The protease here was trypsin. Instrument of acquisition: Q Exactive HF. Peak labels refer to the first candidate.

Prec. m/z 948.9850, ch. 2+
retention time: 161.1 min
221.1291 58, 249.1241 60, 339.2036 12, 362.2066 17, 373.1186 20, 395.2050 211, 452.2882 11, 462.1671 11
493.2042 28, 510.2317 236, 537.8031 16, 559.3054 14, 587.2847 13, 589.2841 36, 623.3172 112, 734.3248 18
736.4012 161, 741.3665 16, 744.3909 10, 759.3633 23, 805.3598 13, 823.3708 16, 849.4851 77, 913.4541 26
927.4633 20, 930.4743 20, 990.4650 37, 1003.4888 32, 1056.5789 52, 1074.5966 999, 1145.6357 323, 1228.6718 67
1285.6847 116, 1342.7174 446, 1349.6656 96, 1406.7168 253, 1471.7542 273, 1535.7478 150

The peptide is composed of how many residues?
It contains 17 residues.

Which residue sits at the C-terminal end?
R = arginine.

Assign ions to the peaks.
a2: 221.1291
b2: 249.1241
int PQI: 339.2036
b3: 362.2066
y3: 395.2050
int PQIL: 452.2882
y4-NH3: 493.2042
y4: 510.2317
y9++: 537.8031
b6-H2O: 587.2847
y5: 623.3172
b7-H2O: 734.3248
y6: 736.4012
b8-H2O: 805.3598
b8: 823.3708
y7: 849.4851
y9: 1074.5966
y10: 1145.6357
y11-CH4SO: 1228.6718
y13-CH4SO: 1342.7174
y13: 1406.7168
y14-CH4SO: 1471.7542
y14: 1535.7478

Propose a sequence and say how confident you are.
TFIEGGM[Oxidation]APQILIN[Deamidated]GYR
Estimated probability: 99%
Next best: none close

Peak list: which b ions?
b2, b3 and b8.